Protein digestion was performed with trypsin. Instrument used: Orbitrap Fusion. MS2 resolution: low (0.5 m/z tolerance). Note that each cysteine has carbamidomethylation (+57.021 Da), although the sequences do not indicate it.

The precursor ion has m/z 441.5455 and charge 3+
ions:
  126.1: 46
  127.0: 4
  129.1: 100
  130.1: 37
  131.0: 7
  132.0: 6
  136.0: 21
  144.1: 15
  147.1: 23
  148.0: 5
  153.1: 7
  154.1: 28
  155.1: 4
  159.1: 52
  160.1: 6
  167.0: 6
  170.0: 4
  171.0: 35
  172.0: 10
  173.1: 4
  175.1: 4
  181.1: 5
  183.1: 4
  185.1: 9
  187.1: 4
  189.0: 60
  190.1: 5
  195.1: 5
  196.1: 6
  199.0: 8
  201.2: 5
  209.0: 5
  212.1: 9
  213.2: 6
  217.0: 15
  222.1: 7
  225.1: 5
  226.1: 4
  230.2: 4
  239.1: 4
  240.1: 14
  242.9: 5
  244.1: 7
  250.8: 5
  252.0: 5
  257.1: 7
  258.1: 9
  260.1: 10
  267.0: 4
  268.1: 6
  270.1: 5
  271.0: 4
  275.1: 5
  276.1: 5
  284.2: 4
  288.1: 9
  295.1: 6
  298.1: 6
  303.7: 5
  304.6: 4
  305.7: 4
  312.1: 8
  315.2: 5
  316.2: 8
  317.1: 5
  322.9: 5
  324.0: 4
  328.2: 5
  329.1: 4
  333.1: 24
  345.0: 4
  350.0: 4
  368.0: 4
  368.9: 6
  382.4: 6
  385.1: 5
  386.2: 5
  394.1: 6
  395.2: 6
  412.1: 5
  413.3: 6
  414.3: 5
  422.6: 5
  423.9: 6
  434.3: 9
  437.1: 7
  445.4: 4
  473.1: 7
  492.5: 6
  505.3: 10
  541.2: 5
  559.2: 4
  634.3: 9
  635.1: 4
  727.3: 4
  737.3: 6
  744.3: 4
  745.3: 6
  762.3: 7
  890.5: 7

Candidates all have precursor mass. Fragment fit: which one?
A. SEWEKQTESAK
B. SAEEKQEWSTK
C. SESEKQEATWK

Answer: C

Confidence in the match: almost certain
What each peak is: y1+ 147.1; y2+ 333.1; y3+ 434.3; y4+ 505.3; y5+ 634.3; y7+ 890.5; b2+ 217.0; y1-H2O+ 129.1; a2+ 189.0; imm W 159.1